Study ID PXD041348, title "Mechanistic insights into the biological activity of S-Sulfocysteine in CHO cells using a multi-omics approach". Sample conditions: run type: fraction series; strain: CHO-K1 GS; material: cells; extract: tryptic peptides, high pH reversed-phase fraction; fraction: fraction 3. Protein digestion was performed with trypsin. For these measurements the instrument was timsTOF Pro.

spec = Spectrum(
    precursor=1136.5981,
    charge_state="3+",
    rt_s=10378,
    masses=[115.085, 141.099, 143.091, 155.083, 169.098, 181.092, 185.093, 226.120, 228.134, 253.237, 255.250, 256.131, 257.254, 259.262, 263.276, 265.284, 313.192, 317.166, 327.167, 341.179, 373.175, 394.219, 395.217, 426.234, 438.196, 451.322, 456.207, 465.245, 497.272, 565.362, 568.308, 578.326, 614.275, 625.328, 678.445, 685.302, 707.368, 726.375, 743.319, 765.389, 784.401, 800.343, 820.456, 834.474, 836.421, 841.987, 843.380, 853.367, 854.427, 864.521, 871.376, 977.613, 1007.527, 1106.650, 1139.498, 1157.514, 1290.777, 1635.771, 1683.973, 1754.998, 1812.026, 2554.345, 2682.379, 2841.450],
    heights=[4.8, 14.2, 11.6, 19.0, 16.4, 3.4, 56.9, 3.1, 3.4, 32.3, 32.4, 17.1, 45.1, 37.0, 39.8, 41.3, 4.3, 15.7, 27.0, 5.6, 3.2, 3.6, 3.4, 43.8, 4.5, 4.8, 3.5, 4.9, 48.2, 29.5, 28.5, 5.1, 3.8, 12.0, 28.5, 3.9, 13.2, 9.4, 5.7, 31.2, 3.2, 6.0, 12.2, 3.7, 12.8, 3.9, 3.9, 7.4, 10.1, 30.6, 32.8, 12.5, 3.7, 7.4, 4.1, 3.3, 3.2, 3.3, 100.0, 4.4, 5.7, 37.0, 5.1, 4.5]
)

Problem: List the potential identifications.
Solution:
#1 (ac)-AAAAVAAGTGAPAGTESAEGAPGPAAALELWLNK(tmtpro), probability 0.99

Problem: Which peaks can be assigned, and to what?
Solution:
- y13, 1683.973
- b2, 185.093
- b6, 497.272
- b5, 426.234
- y23, 2554.345
- b10-H2O, 765.389
- y4, 864.521
- y2, 565.362
- b7, 568.308
- y3, 678.445
- b4, 327.167
- internal-PG, 155.083
- b3, 256.131
- internal-AP, 169.098
- b11-H2O, 836.421
- y5, 977.613
- b8, 625.328
- b11, 854.427
- b9, 726.375
- y6, 1106.650
- y15, 1812.026
- y25, 2682.379
- internal-PGPAAA, 465.245
- y1, 451.322
- y14, 1754.998
- internal-PAGTE, 456.207
- a3, 228.134
- b20-H2O, 1635.771
- y8, 1290.777
- internal-GAP, 226.120

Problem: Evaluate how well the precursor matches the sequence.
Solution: Computed m/z 1136.5971, giving +0.9 ppm error.

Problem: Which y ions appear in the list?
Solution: y1, y2, y3, y4, y5, y6, y8, y13, y14, y15, y23 and y25.